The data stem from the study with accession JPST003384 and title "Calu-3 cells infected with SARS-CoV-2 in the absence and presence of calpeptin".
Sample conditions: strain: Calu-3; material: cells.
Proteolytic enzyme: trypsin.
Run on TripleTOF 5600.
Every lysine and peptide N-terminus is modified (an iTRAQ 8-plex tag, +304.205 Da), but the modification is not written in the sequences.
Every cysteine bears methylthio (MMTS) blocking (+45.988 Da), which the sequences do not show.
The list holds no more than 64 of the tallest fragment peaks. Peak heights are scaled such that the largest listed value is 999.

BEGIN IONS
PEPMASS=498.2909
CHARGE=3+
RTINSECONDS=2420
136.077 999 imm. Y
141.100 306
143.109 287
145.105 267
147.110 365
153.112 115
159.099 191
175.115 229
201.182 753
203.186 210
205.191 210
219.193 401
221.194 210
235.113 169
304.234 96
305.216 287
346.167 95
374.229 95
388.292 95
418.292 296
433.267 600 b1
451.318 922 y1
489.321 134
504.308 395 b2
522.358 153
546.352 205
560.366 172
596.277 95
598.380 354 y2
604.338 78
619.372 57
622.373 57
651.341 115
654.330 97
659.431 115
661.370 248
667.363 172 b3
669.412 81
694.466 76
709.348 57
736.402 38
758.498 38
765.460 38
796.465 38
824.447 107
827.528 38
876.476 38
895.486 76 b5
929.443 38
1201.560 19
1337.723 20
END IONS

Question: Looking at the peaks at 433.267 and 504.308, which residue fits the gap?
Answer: The peaks are 71.041 apart, matching alanine (A) with residue mass 71.037.

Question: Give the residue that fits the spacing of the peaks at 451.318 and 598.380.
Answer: A residue mass of 147.068, that of phenylalanine (F), matches the observed gap of 147.062.

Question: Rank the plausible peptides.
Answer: QAYLDFK
Posterior probability: 95%
Not ruled out: none close

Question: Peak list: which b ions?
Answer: b1, b2, b3 and b5.

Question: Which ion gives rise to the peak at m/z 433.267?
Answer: The peak at m/z 433.267 is b1: the first residue (Q), charge 1+.

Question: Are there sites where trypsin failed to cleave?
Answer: Zero missed sites.